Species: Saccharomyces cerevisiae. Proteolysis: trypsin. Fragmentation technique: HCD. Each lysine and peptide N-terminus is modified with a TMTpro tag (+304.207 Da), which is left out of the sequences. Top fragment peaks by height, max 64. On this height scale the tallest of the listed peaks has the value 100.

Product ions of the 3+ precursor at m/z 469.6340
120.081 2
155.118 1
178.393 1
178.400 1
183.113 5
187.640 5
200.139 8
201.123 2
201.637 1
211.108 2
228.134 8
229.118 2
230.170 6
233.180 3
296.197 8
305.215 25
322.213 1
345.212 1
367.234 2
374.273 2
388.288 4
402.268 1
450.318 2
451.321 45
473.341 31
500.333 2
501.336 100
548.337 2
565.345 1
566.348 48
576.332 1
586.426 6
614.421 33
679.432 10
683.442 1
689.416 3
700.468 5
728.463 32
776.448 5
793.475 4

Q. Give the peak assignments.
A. 451.321 [y(1)+], 566.348 [y(2)+], 679.432 [y(3)+], 793.475 [y(4)+], 402.268 [b(1)+], 501.336 [b(2)+], 614.421 [b(3)+], 728.463 [b(4)+], 548.337 [y(2)-H2O+], 776.448 [y(4)-NH3+], 374.273 [a(1)+], 473.341 [a(2)+], 586.426 [a(3)+], 700.468 [a(4)+], 200.139 [int. LN-CO], 201.123 [int. LD-CO], 228.134 [int. LN], 229.118 [int. LD], 305.215 [whole tag]

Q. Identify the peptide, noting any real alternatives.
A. PVLNLDK (prob. 0.99)

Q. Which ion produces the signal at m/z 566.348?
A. m/z 566.348 is assigned as y(2)+, that is, the last 2 residues (DK), charge 1+.

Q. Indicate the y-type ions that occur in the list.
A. y1, y2, y3 and y4.